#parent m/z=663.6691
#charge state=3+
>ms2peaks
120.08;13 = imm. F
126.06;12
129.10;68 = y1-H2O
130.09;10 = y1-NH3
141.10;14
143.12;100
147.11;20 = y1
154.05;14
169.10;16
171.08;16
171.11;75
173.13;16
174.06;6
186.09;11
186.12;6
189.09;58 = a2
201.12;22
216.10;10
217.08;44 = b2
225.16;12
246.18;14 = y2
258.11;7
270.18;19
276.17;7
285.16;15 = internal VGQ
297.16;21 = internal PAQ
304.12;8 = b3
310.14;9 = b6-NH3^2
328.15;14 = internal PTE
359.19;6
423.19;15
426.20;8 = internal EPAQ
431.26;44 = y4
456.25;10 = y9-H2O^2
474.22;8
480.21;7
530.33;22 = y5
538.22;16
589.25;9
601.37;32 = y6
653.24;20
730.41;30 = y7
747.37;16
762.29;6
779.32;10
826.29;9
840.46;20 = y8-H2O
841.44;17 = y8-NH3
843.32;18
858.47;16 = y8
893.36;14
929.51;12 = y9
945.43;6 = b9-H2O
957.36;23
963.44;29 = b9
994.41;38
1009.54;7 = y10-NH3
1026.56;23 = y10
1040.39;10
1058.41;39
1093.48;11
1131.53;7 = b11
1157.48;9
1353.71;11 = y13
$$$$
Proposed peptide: SESGFKPTEPAQEAVGQVK, 0.99
PTMs: none
Calculated monoisotopic mass: 1987.9851 Da
Precursor mass error: +0.2 ppm
Backbone bonds with an ion: 12 of 18
Observed mass: 1987.985 Da
Order taken from the database: S1-E2, G4-K6, P7-E9, G16-Q17

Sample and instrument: Species in the dataset: Spodoptera frugiperda and Trichoplusia ni. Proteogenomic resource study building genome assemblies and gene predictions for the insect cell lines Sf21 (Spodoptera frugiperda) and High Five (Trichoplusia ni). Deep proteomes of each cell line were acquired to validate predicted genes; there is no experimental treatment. The peptides result from digestion with trypsin. The software merged each recognised isotope cluster into one peak at charge 1.